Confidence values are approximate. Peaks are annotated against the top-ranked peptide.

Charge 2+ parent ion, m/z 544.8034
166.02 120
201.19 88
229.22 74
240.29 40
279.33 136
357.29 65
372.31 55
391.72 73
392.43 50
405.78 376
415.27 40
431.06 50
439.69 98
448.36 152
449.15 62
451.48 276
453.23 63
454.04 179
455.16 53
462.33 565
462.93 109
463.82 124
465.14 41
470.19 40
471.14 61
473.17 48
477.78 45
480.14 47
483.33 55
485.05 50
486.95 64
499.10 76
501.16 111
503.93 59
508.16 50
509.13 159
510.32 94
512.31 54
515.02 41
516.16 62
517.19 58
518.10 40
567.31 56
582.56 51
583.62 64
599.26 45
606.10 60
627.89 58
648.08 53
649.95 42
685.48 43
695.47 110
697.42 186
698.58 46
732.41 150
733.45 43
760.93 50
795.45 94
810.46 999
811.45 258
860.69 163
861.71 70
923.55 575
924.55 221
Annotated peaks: 166.02 [y1], 279.33 [y2], 392.43 [y3], 732.41 [y6], 860.69 [y7], 229.22 [b2], 357.29 [b3], 697.42 [b6], 810.46 [b7], 405.78 [b7++], 923.55 [b8], 462.33 [b8++], 201.19 [a2], 698.58 [b6 iso1], 733.45 [y6 iso1], 811.45 [b7 iso1], 861.71 [y7 iso1], 924.55 [b8 iso1]
Possible peptides:
#1 DIKPENLLF | 0.85
#2 DLKPENILF | 0.15
The sequence fits with Ile and with Leu.
Mods: none; Elemental formula: C51H81N11O15; Precursor mass error: +0.8 ppm

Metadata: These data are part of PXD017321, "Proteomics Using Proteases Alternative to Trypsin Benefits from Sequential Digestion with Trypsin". The sample was sourced from Schizosaccharomyces pombe OY26. Recorded for this sample: strain: oy26; material: whole cell lysate; extract: in-gel digest with AspN. Enzyme: Asp-N. Instrument: LTQ Orbitrap Elite, CID. The fragment scans are low resolution (about ±0.5 m/z).